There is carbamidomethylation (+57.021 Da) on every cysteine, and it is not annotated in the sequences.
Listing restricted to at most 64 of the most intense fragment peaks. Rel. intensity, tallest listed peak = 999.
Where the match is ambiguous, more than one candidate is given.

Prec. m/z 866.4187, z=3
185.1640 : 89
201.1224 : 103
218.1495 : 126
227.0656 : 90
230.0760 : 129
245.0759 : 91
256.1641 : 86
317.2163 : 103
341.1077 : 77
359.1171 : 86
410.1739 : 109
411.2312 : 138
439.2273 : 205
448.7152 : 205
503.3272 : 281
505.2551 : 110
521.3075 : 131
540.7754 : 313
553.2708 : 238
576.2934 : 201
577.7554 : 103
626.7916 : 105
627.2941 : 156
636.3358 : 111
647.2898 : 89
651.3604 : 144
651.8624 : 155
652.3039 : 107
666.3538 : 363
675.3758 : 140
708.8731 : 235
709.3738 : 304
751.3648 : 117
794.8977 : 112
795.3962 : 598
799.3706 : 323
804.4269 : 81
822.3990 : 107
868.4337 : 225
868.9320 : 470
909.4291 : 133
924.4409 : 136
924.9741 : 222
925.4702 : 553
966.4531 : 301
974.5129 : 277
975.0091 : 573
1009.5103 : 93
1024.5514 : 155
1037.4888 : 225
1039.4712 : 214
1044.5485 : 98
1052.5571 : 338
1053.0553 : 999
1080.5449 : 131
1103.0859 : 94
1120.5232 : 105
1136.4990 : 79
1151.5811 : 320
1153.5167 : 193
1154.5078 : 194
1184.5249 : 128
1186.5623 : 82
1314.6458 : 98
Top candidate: NTGHLEFPLAAYVM(+15.99)AGSADN(+0.98)GFVAK (99%)
Chemical formula: C116H173N29O37S | Calculated mass: 2596.2268 Da | Error: +2.9 ppm | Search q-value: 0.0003 | Species: Phaeodactylum tricornutum
Matched peaks:
201.1224 → y2-NH3
218.1495 → y2
256.1641 → internal LAA
317.2163 → y3
359.1171 → internal ADN(+0.98)G
410.1739 → b4
448.7152 → b8^2
505.2551 → b9^2
521.3075 → y5
540.7754 → b10^2
576.2934 → b11^2
636.3358 → y6
652.3039 → b6
751.3648 → y7
799.3706 → b7
822.3990 → y8
909.4291 → y9
966.4531 → y10
1009.5103 → b9
1037.4888 → y11
1052.5571 → a10
1080.5449 → b10
1120.5232 → y12-CH4SO
1151.5811 → b11
1184.5249 → y12
1314.6458 → b12

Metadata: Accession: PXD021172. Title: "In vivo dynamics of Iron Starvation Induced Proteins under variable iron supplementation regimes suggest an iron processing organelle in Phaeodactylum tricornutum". The sample was obtained from Phaeodactylum tricornutum. The sample was digested using trypsin. Measured on Q Exactive Plus.